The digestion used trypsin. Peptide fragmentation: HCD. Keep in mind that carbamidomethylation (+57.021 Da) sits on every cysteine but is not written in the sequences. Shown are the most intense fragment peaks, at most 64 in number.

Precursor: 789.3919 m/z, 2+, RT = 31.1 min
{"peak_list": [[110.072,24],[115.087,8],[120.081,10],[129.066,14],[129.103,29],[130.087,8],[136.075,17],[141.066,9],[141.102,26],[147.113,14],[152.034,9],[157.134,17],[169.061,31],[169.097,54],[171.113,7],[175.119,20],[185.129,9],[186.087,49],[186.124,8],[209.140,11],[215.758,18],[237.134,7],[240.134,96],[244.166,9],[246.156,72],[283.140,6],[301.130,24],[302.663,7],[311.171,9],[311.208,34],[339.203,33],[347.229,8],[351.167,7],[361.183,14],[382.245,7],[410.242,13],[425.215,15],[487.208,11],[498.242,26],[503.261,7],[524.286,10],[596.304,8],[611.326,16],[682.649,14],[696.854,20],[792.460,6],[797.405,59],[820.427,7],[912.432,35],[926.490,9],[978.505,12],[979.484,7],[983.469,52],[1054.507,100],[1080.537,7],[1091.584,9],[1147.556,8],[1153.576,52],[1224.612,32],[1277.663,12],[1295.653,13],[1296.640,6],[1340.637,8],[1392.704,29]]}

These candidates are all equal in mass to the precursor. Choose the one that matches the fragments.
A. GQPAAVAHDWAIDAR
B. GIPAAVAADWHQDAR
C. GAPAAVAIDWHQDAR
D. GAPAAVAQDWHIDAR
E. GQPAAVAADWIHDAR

E, sequence GQPAAVAADWIHDAR.

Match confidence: 99%
Peaks accounted for:
m/z 1054.507: y9
m/z 240.134: int PAA
m/z 246.156: y2
m/z 797.405: y6
m/z 169.097: int PA
m/z 1153.576: y10
m/z 983.469: y8
m/z 186.087: b2
m/z 912.432: y7
m/z 339.203: int PAAV
m/z 1224.612: y11
m/z 169.061: b2-NH3
m/z 1392.704: y13
m/z 141.102: int PA-CO
m/z 498.242: y4
m/z 110.072: H immonium
m/z 696.854: y13(2+)
m/z 175.119: y1
m/z 611.326: y5
m/z 425.215: b5
m/z 361.183: y3
m/z 410.242: int PAAVA
m/z 1295.653: y12
m/z 524.286: b6
m/z 171.113: int AV
m/z 283.140: b3